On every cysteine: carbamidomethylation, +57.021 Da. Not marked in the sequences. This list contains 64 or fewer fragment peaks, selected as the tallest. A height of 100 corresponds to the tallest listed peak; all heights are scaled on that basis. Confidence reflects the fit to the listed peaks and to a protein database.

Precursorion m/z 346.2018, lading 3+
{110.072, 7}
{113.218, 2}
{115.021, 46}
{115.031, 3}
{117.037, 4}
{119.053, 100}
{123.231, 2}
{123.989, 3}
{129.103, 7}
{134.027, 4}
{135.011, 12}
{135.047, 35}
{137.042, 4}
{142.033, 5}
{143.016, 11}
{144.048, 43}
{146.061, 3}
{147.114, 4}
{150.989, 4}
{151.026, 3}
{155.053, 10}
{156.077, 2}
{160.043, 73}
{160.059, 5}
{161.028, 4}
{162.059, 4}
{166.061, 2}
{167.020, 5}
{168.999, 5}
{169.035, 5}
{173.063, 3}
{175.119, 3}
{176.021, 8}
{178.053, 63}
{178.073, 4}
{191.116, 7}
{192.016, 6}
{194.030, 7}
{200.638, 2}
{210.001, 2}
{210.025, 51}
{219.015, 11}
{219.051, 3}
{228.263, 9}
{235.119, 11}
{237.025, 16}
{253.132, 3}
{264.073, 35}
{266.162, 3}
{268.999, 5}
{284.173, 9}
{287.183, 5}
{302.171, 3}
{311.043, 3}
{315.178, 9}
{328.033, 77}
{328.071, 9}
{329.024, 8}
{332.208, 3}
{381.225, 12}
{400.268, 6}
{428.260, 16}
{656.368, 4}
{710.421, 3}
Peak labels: none made
Top candidate: no peptide assigned
Neutral mass: 1035.584 Da

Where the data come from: Sample from Temnothorax nylanderi. The proteins were cleaved with trypsin. Data were collected with HCD fragmentation on Q Exactive HF.